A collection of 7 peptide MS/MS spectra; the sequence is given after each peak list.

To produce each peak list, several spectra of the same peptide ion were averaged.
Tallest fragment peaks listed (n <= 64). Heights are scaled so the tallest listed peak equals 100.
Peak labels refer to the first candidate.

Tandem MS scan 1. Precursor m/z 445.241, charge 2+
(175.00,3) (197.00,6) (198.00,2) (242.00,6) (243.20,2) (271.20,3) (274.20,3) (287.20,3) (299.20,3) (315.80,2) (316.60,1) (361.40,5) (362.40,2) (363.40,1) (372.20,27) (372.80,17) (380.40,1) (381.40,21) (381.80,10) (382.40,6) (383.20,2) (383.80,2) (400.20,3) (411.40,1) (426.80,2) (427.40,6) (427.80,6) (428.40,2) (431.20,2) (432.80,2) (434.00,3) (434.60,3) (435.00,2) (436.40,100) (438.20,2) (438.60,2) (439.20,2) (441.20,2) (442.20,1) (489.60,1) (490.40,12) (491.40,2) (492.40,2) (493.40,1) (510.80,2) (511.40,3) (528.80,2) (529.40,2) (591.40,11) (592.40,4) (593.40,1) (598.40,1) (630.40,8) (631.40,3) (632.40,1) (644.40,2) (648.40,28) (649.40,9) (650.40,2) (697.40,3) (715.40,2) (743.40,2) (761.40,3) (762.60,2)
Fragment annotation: y1 (175.00); a4 (271.20); y2 (274.20); b4 (299.20); y3 (361.40); a5 or y7-H2O 2+ (372.20); y7 2+ (381.40); b5 (400.20); parent-H2O 2+ (436.40); y4 (490.40); y4 M+1 (491.40); b6-H2O (511.40); y5 (591.40); y5 M+1 (592.40); y6-H2O (630.40); y6 (648.40); y6 M+1 (649.40); b8-H2O (697.40); b8 (715.40); y7-H2O (743.40); y7 (761.40); y7 M+1 (762.60)
Possible identities: {"GALGTESVR": "99%"}
Chemical formula: C36H64N12O14
Calculated mass: 888.4665 Da

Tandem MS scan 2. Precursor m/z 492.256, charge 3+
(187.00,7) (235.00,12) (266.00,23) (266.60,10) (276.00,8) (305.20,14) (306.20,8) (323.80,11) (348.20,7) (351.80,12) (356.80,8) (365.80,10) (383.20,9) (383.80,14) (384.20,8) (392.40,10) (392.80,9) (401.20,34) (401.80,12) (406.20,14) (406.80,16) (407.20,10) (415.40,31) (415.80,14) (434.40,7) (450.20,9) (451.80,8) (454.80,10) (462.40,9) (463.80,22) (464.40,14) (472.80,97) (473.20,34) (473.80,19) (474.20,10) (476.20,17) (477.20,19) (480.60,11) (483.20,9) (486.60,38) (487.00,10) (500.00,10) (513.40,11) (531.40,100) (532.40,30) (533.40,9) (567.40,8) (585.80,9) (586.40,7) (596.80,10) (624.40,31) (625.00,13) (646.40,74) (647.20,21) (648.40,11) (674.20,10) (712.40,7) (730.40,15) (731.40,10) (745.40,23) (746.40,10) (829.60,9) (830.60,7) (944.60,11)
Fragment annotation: y3 (305.20); y6 2+ (323.80); b9 3+ (348.20); b6-H2O 2+ (356.80); b6 2+ (365.80); b7-H2O 2+ (406.20); b7 2+ (415.40); y4 (434.40); y8 2+ (454.80); b8-H2O 2+ (463.80); b8 2+ (472.80); parent-H2O 3+ (486.60); y5 (531.40); y5 M+1 (532.40); b5 (567.40); b10 2+ (585.80); y6 (646.40); y12 2+ (674.20); b6-H2O (712.40); b6 (730.40); y7 (745.40); y7 M+1 (746.40); b7 (829.60); b8 (944.60)
Possible identities: {"KHTLSYVDPETGK": "99%"}
Chemical formula: C65H103N17O22
Calculated mass: 1473.7464 Da
Protein: Succinate dehydrogenase [ubiquinone] flavoprotein subunit, mitochondrial (sdha, Q7ZVF3)

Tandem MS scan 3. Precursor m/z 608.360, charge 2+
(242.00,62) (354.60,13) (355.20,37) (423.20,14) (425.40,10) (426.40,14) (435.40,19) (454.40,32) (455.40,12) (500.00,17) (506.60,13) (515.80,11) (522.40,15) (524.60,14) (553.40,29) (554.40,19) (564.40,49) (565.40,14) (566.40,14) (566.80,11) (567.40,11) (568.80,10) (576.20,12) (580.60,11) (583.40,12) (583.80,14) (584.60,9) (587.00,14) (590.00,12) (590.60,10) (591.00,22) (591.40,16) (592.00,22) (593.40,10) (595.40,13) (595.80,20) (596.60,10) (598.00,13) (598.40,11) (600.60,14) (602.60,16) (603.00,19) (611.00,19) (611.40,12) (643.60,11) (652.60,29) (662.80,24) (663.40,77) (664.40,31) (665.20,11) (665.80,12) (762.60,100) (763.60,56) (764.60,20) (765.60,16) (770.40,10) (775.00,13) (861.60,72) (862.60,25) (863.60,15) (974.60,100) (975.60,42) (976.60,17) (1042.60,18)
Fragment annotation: b2 (242.00); b3 (355.20); a4 (426.40); y3 (435.40); b4 (454.40); b4 M+1 (455.40); b5 (553.40); y4 (564.40); y4 M+1 (565.40); b6 (652.60); y5 (663.40); y5 M+1 (664.40); y6 (762.60); y6 M+1 (763.60); y7 (861.60); y7 M+1 (862.60); y8 (974.60); y8 M+1 (975.60)
Possible identities: {"IQLVVVEM(+15.99)LR": "99%"}
Chemical formula: C54H98N14O15S
Calculated mass: 1214.7057 Da

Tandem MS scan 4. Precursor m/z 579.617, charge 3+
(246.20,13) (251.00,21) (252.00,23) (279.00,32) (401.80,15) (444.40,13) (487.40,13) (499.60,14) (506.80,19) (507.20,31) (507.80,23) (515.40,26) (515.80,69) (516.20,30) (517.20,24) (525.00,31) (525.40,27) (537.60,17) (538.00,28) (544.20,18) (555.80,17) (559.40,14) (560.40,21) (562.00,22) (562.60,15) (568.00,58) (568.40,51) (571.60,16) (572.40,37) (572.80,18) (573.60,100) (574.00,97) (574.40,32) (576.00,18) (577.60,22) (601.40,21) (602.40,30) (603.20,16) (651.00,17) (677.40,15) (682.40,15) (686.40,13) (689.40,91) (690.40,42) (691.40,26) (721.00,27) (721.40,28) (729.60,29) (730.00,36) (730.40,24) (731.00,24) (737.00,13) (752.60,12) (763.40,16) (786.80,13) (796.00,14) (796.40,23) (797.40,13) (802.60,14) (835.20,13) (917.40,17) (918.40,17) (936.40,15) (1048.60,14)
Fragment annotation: y2 (246.20); b2 (279.00); y7 2+ (401.80); y4 (487.40); b9-H2O 2+ (515.80); b9 2+ (525.00); b10 2+ (568.00); parent-H2O 3+ (573.60); y5 (602.40); y11 2+ (651.00); b12 2+ (682.40); y12 2+ (686.40); y6 (689.40); y6 M+1 (690.40); y13 2+ (730.00); b6 (763.40); b14 2+ (796.00); y7 or y14-H2O 2+ (802.60); b9 (1048.60)
Possible identities: {"DYSAYYATISDLQVK": "99%"}
Chemical formula: C79H117N17O27
Calculated mass: 1735.8305 Da

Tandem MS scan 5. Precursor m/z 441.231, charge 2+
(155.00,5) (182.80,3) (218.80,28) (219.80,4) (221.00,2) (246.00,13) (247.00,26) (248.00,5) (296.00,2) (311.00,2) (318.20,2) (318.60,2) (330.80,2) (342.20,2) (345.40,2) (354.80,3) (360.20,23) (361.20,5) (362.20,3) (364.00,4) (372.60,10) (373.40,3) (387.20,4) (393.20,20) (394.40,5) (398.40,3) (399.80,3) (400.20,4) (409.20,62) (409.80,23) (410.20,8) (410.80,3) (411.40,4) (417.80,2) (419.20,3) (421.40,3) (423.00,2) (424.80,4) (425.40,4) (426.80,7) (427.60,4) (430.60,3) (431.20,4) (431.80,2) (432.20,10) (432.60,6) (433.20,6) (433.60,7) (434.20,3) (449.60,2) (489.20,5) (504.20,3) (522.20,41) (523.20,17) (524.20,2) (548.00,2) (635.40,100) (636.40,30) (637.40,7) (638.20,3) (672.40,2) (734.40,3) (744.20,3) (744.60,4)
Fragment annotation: y2 (246.00); b2 (247.00); b3-H2O (342.20); b3 (360.20); b3 M+1 (361.20); y3 (393.20); y3 M+1 (394.40); parent-H2O 2+ (432.20); b4 (489.20); y4-H2O (504.20); y4 (522.20); y4 M+1 (523.20); y5 (635.40); y5 M+1 (636.40); y6 (734.40)
Possible identities: {"M(+15.99)VIEFAR": "99%"}
Chemical formula: C39H64N10O11S
Calculated mass: 880.4477 Da

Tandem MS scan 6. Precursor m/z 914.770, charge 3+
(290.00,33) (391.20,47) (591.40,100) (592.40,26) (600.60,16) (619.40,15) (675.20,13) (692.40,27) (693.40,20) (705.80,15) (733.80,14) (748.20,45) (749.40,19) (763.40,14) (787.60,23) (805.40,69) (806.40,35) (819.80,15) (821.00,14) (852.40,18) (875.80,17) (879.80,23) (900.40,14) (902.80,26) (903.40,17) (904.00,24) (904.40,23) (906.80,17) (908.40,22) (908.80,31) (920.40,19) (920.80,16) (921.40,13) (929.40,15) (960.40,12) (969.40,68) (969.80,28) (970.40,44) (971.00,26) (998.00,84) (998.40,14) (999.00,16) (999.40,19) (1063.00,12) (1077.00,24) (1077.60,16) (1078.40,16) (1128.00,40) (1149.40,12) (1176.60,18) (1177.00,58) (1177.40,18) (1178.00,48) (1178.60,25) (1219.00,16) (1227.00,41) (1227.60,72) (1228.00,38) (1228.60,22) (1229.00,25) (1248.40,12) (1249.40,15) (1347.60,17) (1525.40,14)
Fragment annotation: y2 (290.00); y3 (391.20); b6 (591.40); b6 M+1 (592.40); y5 (619.40); b7 (692.40); y6 (748.20); b15 2+ (763.40); y7 (805.40); y7 M+1 (806.40); b16 2+ (819.80); y8 (904.40); parent-H2O 3+ (908.80); b18 2+ (920.40); b19 2+ (969.40); b20 2+ (998.00); b21 2+ (1063.00); b23 2+ (1177.00); b24 2+ (1227.00)
Possible identities: {"LPSPPVTPGM(+15.99)EC(+57.02)SGVIEAVGEEVTDR": "90%"}
Chemical formula: C115H188N30O43S2
Calculated mass: 2741.2888 Da
Protein: Synaptic vesicle membrane protein VAT-1 homolog (vat1, Q8JFV8)

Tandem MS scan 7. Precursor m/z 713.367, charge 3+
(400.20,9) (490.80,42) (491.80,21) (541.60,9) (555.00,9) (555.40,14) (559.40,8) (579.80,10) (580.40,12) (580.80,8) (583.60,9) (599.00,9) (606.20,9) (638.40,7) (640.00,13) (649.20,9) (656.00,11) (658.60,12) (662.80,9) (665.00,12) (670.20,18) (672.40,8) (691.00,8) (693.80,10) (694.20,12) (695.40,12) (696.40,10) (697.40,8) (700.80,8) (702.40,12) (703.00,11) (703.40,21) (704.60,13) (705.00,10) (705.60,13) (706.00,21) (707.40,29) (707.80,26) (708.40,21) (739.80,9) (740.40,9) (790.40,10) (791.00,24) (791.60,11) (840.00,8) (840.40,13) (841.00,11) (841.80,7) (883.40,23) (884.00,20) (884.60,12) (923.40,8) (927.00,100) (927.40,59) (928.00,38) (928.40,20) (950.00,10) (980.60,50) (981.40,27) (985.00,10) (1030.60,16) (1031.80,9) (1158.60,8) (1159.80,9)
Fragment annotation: y8 2+ (490.80); b6 (559.40); b12 2+ (579.80); y11 2+ (640.00); y14 2+ (790.40); y15 2+ (840.00); y7 (883.40); y17 2+ (927.00); y8 (980.60); y8 M+1 (981.40); b11 (1030.60); b12 (1158.60)
Possible identities: {"DGLSSVTVTGLKPETDYEVK": "90%"}
Chemical formula: C93H152N22O35
Calculated mass: 2137.0790 Da

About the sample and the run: The sample derives from Danio rerio. Fragment ions were generated by CID. The fragment scans are low resolution (about ±0.5 m/z).